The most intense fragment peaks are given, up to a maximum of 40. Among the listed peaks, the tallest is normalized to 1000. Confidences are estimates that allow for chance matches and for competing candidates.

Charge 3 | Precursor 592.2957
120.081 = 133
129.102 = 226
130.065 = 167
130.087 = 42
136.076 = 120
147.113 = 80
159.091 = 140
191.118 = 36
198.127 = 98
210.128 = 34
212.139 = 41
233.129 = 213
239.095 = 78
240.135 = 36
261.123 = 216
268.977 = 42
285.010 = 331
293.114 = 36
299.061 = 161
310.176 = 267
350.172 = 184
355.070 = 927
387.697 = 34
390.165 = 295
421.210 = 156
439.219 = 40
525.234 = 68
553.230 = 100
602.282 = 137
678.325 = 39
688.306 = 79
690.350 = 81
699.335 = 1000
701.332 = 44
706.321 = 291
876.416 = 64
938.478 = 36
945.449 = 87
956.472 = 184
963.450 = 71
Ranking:
#1 KFN[Deamidated]EWLGSLPYEYK, probability 0.99
Formula: C86H119N17O24
Mass error: +2.2 ppm
Order not shown by the fragments: K1-W5, G7-S8
Annotation: 120.08 immonium F, 129.10 y1-H2O, 130.09 y1-NH3, 136.08 immonium Y, 147.11 y1, 159.09 immonium W, 233.13 internal-PY-CO, 261.12 internal-PY, 293.11 internal-YE, 310.18 y2, 350.17 y5 2+, 390.17 internal-PYE, 421.21 y3-H2O, 439.22 y3, 553.23 internal-PYEY, 602.28 y4, 678.33 a5, 688.31 b5-H2O, 699.34 y5, 706.32 b5, 945.45 b8-H2O, 956.47 y8, 963.45 b8

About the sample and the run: Sample species: Homo sapiens. Protein cleavage by trypsin. Tandem mass spectra were obtained by HCD.